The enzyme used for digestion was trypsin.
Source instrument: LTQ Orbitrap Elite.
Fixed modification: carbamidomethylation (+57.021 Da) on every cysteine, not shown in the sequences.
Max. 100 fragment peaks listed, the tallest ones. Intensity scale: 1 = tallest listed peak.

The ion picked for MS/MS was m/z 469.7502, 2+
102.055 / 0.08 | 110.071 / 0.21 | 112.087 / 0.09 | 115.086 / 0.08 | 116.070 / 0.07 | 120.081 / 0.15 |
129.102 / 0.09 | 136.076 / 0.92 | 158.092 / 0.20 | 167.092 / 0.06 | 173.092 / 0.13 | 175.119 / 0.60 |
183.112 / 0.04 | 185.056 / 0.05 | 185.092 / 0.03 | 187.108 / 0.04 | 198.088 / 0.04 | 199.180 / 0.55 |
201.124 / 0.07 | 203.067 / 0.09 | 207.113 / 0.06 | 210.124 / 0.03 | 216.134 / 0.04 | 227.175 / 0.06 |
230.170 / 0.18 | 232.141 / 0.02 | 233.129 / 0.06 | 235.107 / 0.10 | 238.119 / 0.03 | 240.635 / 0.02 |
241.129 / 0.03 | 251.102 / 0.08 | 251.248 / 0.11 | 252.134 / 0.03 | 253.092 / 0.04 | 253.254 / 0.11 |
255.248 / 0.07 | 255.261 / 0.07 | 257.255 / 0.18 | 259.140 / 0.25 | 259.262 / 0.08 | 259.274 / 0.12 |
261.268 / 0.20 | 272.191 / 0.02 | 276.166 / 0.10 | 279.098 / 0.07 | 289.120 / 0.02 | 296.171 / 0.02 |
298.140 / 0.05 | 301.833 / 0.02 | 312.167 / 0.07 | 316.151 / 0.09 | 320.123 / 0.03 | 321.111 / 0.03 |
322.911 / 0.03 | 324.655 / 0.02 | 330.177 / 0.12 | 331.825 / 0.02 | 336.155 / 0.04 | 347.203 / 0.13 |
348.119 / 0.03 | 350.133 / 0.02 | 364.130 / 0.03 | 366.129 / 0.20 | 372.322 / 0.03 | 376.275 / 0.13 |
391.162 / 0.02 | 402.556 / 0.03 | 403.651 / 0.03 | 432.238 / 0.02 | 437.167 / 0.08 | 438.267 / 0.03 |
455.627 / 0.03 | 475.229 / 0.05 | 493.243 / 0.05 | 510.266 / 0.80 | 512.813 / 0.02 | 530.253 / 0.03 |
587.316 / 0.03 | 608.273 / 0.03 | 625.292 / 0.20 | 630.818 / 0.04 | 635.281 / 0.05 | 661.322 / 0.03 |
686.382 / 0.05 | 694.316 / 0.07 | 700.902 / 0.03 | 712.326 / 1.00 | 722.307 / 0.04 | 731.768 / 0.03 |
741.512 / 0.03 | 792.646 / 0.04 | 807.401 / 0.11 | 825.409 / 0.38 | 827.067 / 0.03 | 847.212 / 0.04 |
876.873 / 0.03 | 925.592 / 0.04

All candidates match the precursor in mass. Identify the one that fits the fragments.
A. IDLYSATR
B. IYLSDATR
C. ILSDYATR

C fits best.

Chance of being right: 99%
Annotated peaks:
mz,ion
112.087,imm(R-17)
136.076,imm(Y)
158.092,y1-17
173.092,int(AT)
175.119,y1
183.112,int(LS-18)
185.056,int(SD-18)
199.180,a2
201.124,int(LS)
203.067,int(SD)
207.113,int(YA-28)
227.175,b2
235.107,int(YA)
251.102,int(DY-28)
259.140,y2-17
276.166,y2
279.098,int(DY)
298.140,int(LSD-18)
316.151,int(LSD)
330.177,y3-17
336.155,int(YAT)
347.203,y3
348.119,int(SDY-18)
350.133,int(DYA)
366.129,int(SDY)
437.167,int(SDYA)
493.243,y4-17
510.266,y4
625.292,y5
694.316,y6-18
712.326,y6
807.401,y7-18
825.409,y7